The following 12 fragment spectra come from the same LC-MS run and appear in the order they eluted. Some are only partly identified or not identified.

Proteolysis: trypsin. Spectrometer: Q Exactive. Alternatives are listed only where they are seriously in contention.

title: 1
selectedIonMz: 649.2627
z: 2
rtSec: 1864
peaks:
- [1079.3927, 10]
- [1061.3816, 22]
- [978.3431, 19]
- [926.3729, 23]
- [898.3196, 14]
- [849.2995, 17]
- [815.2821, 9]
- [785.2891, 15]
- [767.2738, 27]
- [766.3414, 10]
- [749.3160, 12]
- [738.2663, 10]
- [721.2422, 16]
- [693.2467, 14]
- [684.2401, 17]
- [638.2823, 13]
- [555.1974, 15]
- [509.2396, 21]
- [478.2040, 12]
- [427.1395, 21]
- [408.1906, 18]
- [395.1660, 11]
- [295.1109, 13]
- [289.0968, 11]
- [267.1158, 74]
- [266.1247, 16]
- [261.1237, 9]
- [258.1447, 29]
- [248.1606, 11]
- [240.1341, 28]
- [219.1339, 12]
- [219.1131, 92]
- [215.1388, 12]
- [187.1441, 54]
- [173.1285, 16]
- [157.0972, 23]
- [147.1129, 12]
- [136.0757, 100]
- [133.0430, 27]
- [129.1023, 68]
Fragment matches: 219.1339 is y2 +IS, 295.1109 is b2 +YM, 721.2422 is b5 +C(+57.02)EH, 849.2995 is b6 +Q, 978.3431 is b7 +E, 1079.3927 is b8 +T, 1061.3816 is b8-H2O, 267.1158 is a2, 693.2467 is a5, 395.1660 is int(EHQ), 427.1395 is int(C(+57.02)EH), 555.1974 is int(C(+57.02)EHQ), 133.0430 is immonium C(cam), 136.0757 is immonium Y
First choice: YMC(+57.02)EHQETIS 0.80; else none of these 0.20

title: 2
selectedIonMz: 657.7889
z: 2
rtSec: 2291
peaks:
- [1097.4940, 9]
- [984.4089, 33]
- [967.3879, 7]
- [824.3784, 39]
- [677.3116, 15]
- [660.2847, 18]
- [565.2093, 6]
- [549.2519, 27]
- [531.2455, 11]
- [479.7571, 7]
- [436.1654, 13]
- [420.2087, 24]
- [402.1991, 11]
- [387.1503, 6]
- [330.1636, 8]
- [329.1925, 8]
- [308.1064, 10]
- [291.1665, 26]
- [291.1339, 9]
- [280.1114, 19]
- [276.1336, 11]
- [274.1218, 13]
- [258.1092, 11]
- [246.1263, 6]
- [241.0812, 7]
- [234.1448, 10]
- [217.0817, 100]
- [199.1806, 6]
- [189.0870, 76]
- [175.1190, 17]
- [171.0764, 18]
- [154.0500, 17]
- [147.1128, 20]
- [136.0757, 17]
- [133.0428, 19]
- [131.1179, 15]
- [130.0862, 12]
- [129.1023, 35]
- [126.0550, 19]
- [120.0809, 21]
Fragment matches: 147.1128 is y1 +K, 234.1448 is y2 +S, 291.1665 is y3 +G, 420.2087 is y4 +E, 549.2519 is y5 +E, 677.3116 is y6 +Q, 824.3784 is y7 +F, 984.4089 is y8 +C(+57.02), 1097.4940 is y9 +I, 217.0817 is b2 +SE, 330.1636 is b3 +I, 129.1023 is y1-H2O, 130.0862 is y1-NH3, 402.1991 is y4-H2O, 531.2455 is y5-H2O, 660.2847 is y6-NH3, 967.3879 is y8-NH3, 189.0870 is a2, 246.1263 is int(IC(+57.02)-CO), 258.1092 is int(QE), 274.1218 is int(IC(+57.02)), 276.1336 is int(FQ), 280.1114 is int(C(+57.02)F-CO), 308.1064 is int(C(+57.02)F), 387.1503 is int(QEE), 436.1654 is int(C(+57.02)FQ), 565.2093 is int(C(+57.02)FQE), 120.0809 is immonium F, 133.0428 is immonium C(cam)
First choice: SEIC(+57.02)FQEEGSK via the M+1 peak 0.99
Monoisotopic mass: 1312.5605 Da; Explained intensity: 82%

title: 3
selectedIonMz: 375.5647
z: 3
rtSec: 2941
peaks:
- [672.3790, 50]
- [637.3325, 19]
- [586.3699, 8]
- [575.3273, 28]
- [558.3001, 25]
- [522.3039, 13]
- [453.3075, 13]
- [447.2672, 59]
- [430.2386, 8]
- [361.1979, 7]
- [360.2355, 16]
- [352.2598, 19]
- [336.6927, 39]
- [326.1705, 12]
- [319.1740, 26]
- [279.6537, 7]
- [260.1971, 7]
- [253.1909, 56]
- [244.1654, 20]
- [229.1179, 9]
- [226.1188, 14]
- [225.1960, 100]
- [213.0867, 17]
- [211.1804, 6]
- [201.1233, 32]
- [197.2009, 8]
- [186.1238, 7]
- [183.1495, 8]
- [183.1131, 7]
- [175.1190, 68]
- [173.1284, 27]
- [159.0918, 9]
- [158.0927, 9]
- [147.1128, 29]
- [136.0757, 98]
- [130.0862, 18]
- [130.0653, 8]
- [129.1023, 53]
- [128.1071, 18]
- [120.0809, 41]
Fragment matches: 175.1190 is y1 +R, 360.2355 is y3 +GK, 447.2672 is y4 +S, 575.3273 is y5 +Q, 672.3790 is y6 +P, 336.6927 is y6^2+, 253.1909 is b2 +(+26.02)-II, 352.2598 is b3 +V, 453.3075 is b4 +T, 158.0927 is y1-NH3, 430.2386 is y4-NH3, 558.3001 is y5-NH3, 279.6537 is y5-NH3^2+, 225.1960 is a2, 173.1284 is int(VT-CO), 183.1131 is int(VT-H2O), 186.1238 is int(GK), 201.1233 is int(VT), 226.1188 is int(PQ)
First choice: (+26.02)-IIVTPQSGKR 0.85; else none of these 0.15
Monoisotopic mass: 1123.6713 Da; Explained intensity: 57%

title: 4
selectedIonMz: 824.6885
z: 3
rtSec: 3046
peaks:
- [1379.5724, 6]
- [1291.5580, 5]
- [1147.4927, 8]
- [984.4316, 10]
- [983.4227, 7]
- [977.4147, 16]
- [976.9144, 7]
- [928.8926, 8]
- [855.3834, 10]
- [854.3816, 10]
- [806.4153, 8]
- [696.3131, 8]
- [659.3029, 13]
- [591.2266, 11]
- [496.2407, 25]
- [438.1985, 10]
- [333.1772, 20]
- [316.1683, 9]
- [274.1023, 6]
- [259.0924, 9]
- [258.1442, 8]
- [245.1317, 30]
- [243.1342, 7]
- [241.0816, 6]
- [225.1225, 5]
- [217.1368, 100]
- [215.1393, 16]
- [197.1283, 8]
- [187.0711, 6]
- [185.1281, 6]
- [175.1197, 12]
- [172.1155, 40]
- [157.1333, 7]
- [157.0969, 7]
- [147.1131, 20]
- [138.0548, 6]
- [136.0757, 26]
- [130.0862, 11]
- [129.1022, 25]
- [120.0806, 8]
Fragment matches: 147.1131 is y1 +K, 333.1772 is y3 +GE, 496.2407 is y4 +Y, 659.3029 is y5 +Y, 976.9144 is y17^2+, 245.1317 is b2 +ML, 316.1683 is b3 +A, 129.1022 is y1-H2O, 130.0862 is y1-NH3, 258.1442 is y2-H2O, 217.1368 is a2, 157.1333 is int(LA-CO), 185.1281 is int(LA), 187.0711 is int(AD), 274.1023 is int(ADS), 438.1985 is int(PPQD), 136.0757 is immonium Y, 977.4147 is y17^2+ 13C
First choice: MLADSPPQDHSC(+57.02)C(+57.02)AGALYYGEK via the M+2 peak 0.85; else none of these 0.15
Monoisotopic mass: 2469.0399 Da; Explained intensity: 62%

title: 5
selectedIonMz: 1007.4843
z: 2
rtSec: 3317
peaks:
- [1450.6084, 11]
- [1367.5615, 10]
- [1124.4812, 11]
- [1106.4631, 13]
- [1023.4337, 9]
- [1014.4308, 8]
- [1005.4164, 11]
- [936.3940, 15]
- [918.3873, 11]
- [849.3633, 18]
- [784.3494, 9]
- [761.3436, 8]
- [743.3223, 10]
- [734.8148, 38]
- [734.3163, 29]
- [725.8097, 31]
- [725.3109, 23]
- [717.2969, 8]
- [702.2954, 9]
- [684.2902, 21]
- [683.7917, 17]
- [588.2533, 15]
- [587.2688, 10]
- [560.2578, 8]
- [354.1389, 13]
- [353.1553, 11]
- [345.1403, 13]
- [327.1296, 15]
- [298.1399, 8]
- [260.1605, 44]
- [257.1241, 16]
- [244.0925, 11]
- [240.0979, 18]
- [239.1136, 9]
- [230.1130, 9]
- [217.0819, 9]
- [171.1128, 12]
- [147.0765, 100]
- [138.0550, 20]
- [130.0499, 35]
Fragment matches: 147.0765 is y1 +Q, 260.1605 is y2 +L, 257.1241 is b2 +QQ, 743.3223 is b14^2+, 130.0499 is y1-NH3, 239.1136 is b2-H2O, 240.0979 is b2-NH3, 353.1553 is b3-H2O, 354.1389 is b3-NH3, 587.2688 is b5-H2O, 588.2533 is b5-NH3, 702.2954 is b7-NH3, 849.3633 is b8-NH3, 936.3940 is b9-NH3, 1023.4337 is b10-NH3, 1124.4812 is b11-NH3, 1367.5615 is b13-NH3, 683.7917 is b13-H2O^2+, 684.2902 is b13-NH3^2+, 734.3163 is b14-H2O^2+, 734.8148 is b14-NH3^2+, 784.3494 is b15-NH3^2+, 171.1128 is int(VA), 217.0819 is int(DT), 230.1130 is int(TQ), 244.0925 is int(QD), 327.1296 is int(TQD-H2O), 345.1403 is int(TQD)
First choice: QQNPHGGFSSTQDTVVALQ 0.60; else none of these 0.40

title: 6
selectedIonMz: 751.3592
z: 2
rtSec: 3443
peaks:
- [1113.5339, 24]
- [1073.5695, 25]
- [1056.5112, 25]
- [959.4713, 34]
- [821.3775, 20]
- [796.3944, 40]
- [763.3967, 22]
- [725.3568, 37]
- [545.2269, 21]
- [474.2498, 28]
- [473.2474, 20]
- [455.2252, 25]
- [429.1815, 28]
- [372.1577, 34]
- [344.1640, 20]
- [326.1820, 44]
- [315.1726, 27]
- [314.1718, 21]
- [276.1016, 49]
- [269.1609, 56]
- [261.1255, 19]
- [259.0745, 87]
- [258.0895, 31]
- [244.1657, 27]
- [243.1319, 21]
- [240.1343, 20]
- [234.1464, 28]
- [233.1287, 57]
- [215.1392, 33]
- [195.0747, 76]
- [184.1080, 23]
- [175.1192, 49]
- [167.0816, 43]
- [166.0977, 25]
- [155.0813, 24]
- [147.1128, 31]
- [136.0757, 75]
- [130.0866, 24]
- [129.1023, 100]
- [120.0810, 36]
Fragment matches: 269.1609 is y2 +HL, 326.1820 is y3 +G, 455.2252 is y4 +E, 725.3568 is y7 +GNV, 796.3944 is y8 +A, 1056.5112 is y10 +PY, 1113.5339 is y11 +G, 276.1016 is b2 +QM(+15.99), 258.0895 is b2-H2O, 259.0745 is b2-NH3, 372.1577 is b3-NH3, 429.1815 is b4-NH3, 155.0813 is int(GP), 261.1255 is int(M(+15.99)L), 136.0757 is immonium Y
First choice: QM(+15.99)LGPYAGNVEGHL 0.99
Monoisotopic mass: 1500.7031 Da; Explained intensity: 42%

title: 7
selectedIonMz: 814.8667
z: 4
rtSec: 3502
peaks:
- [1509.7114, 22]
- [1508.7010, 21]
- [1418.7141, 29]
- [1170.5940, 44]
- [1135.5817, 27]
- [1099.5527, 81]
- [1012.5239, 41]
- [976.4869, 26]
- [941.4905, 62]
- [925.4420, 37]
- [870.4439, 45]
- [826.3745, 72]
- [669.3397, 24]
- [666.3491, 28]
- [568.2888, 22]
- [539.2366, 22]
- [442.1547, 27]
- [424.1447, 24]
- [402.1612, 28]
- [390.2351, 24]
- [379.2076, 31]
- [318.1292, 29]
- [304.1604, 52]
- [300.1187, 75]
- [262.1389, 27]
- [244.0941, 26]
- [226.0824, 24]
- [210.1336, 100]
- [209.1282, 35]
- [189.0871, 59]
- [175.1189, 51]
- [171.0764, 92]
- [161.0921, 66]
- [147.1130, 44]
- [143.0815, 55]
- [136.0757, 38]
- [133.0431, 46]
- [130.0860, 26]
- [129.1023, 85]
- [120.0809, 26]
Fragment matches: 147.1130 is y1 +K, 262.1389 is y2 +D, 390.2351 is y3 +K, 666.3491 is y5 +FE, 826.3745 is y6 +C(+57.02), 925.4420 is y7 +V, 1135.5817 is y9 +PL, 568.2888 is y9^2+, 1508.7010 is y14, 189.0871 is b2 +ST, 318.1292 is b3 +E, 129.1023 is y1-H2O, 130.0860 is y1-NH3, 171.0764 is b2-H2O, 300.1187 is b3-H2O, 161.0921 is a2, 379.2076 is int(AGHL), 120.0809 is immonium F, 133.0431 is immonium C(cam), 1509.7114 is y14 13C
First choice: STELC(+57.02)AGHLAGGTDSC(+57.02)QGDSGGPLVC(+57.02)FEKDK via the M+3 peak 0.90
Monoisotopic mass: 3252.4122 Da; Explained intensity: 51%

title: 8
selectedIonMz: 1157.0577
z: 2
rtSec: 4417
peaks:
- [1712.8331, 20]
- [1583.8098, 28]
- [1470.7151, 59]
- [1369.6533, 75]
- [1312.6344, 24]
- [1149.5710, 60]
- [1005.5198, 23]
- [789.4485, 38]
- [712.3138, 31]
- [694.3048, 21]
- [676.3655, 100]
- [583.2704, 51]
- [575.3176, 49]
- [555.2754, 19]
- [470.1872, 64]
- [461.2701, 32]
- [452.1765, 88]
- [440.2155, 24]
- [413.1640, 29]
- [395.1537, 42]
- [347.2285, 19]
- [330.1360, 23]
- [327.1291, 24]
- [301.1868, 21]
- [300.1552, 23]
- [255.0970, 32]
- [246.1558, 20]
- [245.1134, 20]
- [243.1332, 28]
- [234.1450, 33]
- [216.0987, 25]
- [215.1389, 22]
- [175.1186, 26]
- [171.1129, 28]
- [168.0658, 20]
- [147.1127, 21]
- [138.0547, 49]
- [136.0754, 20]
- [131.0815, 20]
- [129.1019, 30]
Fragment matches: 147.1127 is y1 +K, 234.1450 is y2 +S, 347.2285 is y3 +L, 461.2701 is y4 +N, 575.3176 is y5 +N, 676.3655 is y6 +T, 789.4485 is y7 +I, 1005.5198 is y9 +SE, 1149.5710 is y11 +GS, 1312.6344 is y12 +Y, 1369.6533 is y13 +G, 1470.7151 is y14 +T, 1583.8098 is y15 +L, 1712.8331 is y16 +E, 330.1360 is b3 +E(+14.02)EG, 129.1019 is y1-H2O, 255.0970 is b2-H2O, 413.1640 is b4-H2O, 470.1872 is b5-H2O, 583.2704 is b6-H2O, 712.3138 is b7-H2O, 245.1134 is a2, 171.1129 is int(GL), 215.1389 is int(LT), 216.0987 is int(TN), 243.1332 is int(LE), 300.1552 is int(GLE), 395.1537 is int(YGSS), 136.0754 is immonium Y
First choice: E(+14.02)EGTGLELTGYGSSEITNNLSK 0.45; else EE(+14.02)GTGLELTGYGSSEITNNLSK 0.45

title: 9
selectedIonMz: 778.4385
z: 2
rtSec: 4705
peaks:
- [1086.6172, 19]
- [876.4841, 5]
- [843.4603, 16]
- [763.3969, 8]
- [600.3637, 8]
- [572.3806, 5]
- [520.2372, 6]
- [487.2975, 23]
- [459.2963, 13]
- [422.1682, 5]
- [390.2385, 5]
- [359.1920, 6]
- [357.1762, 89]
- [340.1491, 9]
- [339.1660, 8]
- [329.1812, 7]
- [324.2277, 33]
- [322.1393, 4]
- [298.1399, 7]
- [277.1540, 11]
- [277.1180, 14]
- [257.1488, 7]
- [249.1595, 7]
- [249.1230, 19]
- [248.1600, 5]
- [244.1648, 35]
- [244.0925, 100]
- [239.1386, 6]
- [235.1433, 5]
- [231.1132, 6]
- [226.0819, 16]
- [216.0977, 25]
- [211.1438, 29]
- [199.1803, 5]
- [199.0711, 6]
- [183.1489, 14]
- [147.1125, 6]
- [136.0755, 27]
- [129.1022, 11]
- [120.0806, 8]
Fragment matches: 147.1125 is y1 +K, 244.1648 is y2 +P, 359.1920 is y3 +D, 763.3969 is y6 +YIQ, 876.4841 is y7 +L, 1086.6172 is y9 +PL, 244.0925 is b2 +NE, 357.1762 is b3 +L, 129.1022 is y1-H2O, 226.0819 is b2-H2O, 339.1660 is b3-H2O, 340.1491 is b3-NH3, 216.0977 is a2, 329.1812 is a3, 183.1489 is int(IP-CO), 211.1438 is int(IP), 249.1595 is int(LY-CO), 277.1540 is int(LY), 324.2277 is int(LIP), 390.2385 is int(LLY), 520.2372 is int(YIQD), 136.0755 is immonium Y
First choice: NELIPLLYIQDPK 0.99
Monoisotopic mass: 1554.8657 Da; Explained intensity: 74%

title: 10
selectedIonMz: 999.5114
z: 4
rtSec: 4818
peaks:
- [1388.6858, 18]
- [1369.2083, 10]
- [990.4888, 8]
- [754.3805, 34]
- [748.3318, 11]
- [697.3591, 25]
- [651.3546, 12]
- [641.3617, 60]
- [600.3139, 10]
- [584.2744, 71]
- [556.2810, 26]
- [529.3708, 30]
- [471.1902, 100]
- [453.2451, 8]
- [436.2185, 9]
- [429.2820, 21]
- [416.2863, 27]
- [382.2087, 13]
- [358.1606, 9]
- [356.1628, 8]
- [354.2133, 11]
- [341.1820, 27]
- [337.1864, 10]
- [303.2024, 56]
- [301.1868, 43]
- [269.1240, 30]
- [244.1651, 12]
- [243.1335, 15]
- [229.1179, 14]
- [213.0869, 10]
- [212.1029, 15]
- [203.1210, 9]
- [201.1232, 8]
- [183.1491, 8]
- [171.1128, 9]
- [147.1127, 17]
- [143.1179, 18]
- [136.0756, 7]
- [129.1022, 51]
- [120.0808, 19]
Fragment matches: 147.1127 is y1 +K, 301.1868 is y3 +PG, 429.2820 is y4 +K, 641.3617 is y6 +PD, 990.4888 is y9 +SFD, 171.1128 is b2 +GI, 129.1022 is y1-H2O, 143.1179 is a2, 269.1240 is int(PNG), 341.1820 is int(PDK), 358.1606 is int(EDL), 382.2087 is int(LPNG), 453.2451 is int(PNGLA), 600.3139 is int(PNGLAF), 120.0808 is immonium F, 136.0756 is immonium Y
First choice: GIDNGSEDLEILPNGLAFISAGLKYPGIM(+15.99)SFDPDKPGK via the M+3 peak 0.35; else GIDNGSEDLEILPN(+0.98)GLAFISAGLKYPGIM(+15.99)SFDPDKPGK via the M+2 peak 0.10; else GIDNGSEDLEILP(+15.99)NGLAFISAGLKYPGIMSFDPDKPGK via the M+3 peak 0.10; else none of these 0.45

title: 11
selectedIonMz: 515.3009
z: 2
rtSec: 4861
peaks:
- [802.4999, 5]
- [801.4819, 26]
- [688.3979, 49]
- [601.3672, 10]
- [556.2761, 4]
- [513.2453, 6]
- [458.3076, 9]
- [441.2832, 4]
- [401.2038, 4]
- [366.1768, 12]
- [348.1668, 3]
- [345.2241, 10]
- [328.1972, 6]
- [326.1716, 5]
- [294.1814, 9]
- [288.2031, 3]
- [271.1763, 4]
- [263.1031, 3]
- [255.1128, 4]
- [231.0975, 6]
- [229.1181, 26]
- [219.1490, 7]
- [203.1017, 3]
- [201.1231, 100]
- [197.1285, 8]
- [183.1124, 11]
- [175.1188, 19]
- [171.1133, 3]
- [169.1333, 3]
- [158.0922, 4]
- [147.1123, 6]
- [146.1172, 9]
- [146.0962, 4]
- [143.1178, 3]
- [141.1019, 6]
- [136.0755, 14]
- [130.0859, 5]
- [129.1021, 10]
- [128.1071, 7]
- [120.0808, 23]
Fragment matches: 175.1188 is y1 +R, 288.2031 is y2 +I, 345.2241 is y3 +G, 458.3076 is y4 +L, 601.3672 is y5 +E(+14.02), 688.3979 is y6 +S, 801.4819 is y7 +L, 229.1181 is b2 +DL, 158.0922 is y1-NH3, 271.1763 is y2-NH3, 328.1972 is y3-NH3, 441.2832 is y4-NH3, 201.1231 is a2, 143.1178 is int(LG-CO), 171.1133 is int(LG), 203.1017 is int(SE(+14.02)-CO), 231.0975 is int(SE(+14.02)), 401.2038 is int(SE(+14.02)LG)
First choice: DLLSE(+14.02)LGIR 0.90
Monoisotopic mass: 1028.5866 Da; Explained intensity: 64%

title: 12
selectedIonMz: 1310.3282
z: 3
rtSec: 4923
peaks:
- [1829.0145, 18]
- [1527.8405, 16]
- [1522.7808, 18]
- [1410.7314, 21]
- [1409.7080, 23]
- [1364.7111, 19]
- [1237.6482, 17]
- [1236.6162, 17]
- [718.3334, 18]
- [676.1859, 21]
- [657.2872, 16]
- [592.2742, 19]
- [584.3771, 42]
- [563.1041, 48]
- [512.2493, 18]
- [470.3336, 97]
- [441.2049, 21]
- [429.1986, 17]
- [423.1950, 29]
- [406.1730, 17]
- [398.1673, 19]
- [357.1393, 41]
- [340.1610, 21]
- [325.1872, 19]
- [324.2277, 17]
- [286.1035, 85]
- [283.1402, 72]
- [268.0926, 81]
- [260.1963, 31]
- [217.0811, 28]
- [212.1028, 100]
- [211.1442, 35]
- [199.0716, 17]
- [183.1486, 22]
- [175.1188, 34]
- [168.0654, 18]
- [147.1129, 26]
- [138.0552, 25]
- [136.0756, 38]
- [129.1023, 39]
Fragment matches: 147.1129 is y1 +K, 260.1963 is y2 +I, 470.3336 is y4 +PI, 584.3771 is y5 +N, 1236.6162 is y10, 1364.7111 is y11 +K, 217.0811 is b2 +DT, 657.2872 is b7, 129.1023 is y1-H2O, 1829.0145 is y16-CH4SO, 199.0716 is b2-H2O, 286.1035 is b3-H2O, 357.1393 is b4-H2O, 283.1402 is int(APN), 324.2277 is int(PII), 325.1872 is int(NPI), 340.1610 is int(PNAG), 512.2493 is int(PNAGTA), 136.0756 is immonium Y
First choice: DTSAPNAGTAGMVETTAYALLTSLNLKEM(+15.99)NYVNPIIK via the M+1 peak 0.55; else none of these 0.45